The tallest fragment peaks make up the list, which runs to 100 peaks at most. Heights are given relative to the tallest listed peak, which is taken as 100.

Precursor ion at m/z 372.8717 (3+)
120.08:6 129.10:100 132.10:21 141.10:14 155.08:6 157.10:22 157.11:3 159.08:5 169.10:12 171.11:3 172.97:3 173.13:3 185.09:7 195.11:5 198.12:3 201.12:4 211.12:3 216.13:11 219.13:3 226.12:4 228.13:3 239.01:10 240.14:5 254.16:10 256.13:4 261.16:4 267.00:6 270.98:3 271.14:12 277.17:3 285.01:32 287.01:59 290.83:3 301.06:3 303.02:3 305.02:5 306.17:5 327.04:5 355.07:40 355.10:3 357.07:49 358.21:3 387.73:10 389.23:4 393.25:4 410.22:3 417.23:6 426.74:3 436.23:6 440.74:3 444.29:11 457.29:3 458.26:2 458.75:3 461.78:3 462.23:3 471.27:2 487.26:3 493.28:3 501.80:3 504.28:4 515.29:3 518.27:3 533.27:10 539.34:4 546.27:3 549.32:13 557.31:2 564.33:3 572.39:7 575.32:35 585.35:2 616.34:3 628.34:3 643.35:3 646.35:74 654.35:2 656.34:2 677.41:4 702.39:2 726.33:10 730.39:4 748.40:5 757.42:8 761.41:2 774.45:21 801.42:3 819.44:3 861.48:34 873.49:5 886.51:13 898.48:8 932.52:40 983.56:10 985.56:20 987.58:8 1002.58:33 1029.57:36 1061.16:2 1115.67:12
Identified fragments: {"y1+": 132.10, "y2+": 219.13, "y4+": 504.28, "y5+": 575.32, "y6+": 646.35, "y7+": 774.45, "y7++": 387.73, "y8+": 861.48, "y9+": 932.52, "y10+": 1029.57, "y10++": 515.29, "b2+": 185.09, "b3+": 256.13, "b9+": 898.48, "y2-H2O+": 201.12, "y5-H2O+": 557.31, "y6-H2O+": 628.34, "y7-NH3+": 757.42, "b9-H2O++": 440.74, "a2+": 157.10, "a3+": 228.13, "internal ASKA": 358.21}
Best candidate: SPASKAARESL
Estimated confidence: almost certain
Alternatives: none in contention
Modified residues: none; Theoretical neutral mass: 1115.5935 Da; Error: -0.2 ppm; Share of listed intensity explained: 33%; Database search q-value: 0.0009; Protein's organism: Homo sapiens; Stretches of unproven order: R8-E9

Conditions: The sample was prepared from Homo sapiens. Sample details: material: lung tumor tissue; clinical group: non-small cell lung carcinoma; extract: MHC class I immunoprecipitation (W6/32), eluted peptides. The samples were not digested with a protease. Mass spectrometer: orbitrap.